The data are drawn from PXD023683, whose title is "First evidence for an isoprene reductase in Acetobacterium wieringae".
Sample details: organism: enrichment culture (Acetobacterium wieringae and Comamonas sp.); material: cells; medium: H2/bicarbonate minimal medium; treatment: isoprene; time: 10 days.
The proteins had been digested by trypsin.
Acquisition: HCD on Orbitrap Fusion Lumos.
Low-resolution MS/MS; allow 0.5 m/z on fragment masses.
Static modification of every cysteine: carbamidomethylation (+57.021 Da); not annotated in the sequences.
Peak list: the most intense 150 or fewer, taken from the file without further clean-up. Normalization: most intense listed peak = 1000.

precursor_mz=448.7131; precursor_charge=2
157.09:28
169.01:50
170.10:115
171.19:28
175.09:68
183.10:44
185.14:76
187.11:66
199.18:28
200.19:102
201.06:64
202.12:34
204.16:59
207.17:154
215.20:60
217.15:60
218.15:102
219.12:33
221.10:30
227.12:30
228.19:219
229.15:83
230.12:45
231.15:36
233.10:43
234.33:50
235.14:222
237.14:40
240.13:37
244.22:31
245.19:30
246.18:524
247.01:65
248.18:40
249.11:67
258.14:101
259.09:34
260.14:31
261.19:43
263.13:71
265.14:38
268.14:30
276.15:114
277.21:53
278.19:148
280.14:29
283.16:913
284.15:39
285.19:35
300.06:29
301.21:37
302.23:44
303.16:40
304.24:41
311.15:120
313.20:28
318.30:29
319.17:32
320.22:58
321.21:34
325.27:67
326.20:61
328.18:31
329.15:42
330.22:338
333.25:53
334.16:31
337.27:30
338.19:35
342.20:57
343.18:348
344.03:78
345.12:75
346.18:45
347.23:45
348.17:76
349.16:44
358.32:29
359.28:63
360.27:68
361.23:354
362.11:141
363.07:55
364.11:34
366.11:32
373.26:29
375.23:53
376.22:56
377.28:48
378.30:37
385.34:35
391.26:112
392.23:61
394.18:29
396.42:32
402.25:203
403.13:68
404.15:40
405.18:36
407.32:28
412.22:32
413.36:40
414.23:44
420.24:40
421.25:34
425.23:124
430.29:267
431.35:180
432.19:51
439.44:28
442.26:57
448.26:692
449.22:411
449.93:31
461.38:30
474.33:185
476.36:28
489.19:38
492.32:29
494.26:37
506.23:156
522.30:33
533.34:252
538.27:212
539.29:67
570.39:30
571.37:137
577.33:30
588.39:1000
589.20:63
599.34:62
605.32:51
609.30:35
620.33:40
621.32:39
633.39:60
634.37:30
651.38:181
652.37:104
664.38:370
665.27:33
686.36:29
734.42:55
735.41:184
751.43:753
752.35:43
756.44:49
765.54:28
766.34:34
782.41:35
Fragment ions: y2 +EK (276.15), y3 +D (391.26), y4 +F (538.27), y5 +L (651.38), b2 +NM (246.18), b3 +L (359.28), b4 +F (506.23), y2-H2O (258.14), b2-H2O (228.19), b3-NH3 (342.20), a2 (218.15), y4+i (539.29)
Proposed peptide: NMLFDEK [0.85]
Molecular formula: C39H61N9O13S
Calculated monoisotopic mass: 895.4110 Da
Explained intensity: 13%
Measured neutral mass: 895.412 Da